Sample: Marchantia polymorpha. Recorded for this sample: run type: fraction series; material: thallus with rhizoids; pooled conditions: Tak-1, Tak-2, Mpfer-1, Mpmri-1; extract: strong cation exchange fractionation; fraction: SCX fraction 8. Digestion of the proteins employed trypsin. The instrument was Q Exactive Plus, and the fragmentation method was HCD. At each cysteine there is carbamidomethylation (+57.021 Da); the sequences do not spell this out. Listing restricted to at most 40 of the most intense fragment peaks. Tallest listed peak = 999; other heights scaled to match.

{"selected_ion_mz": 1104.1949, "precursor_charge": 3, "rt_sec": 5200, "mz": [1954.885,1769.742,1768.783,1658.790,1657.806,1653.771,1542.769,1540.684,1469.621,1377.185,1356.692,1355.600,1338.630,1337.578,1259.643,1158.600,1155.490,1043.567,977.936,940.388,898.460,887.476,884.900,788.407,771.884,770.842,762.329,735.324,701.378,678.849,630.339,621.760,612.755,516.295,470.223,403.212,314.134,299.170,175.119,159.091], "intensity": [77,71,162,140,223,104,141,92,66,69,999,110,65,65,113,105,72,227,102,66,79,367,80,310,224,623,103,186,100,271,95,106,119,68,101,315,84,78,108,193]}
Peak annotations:
imm. W: 159.091
y(1): 175.119
internal LNA: 299.170
internal PTD: 314.134
y(3): 403.212
internal PTDGV: 470.223
y(4): 516.295
b(13)-18(2+): 612.755
b(13)(2+): 621.760
y(5): 630.339
y(13)(2+): 678.849
y(6): 701.378
b(15)(2+): 735.324
b(16)-17(2+): 762.329
b(16)(2+): 770.842
y(14)(2+): 771.884
y(7): 788.407
b(18)(2+): 884.900
y(8): 887.476
b(10): 940.388
b(19)(2+): 977.936
y(10): 1043.567
b(12): 1155.490
y(11): 1158.600
y(12): 1259.643
b(14)-18: 1337.578
b(14): 1355.600
y(13): 1356.692
b(16): 1540.684
y(14): 1542.769
b(17): 1653.771
y(15): 1657.806
b(18): 1768.783
b(19): 1954.885
Putative IDs:
1. AAVDSGAHCATNSLNAIDWPTDGVVSANLPMR	99%
Modified residues: only the fixed ones; Monoisotopic mass: 3309.5507 Da; Mass error: +3.7 ppm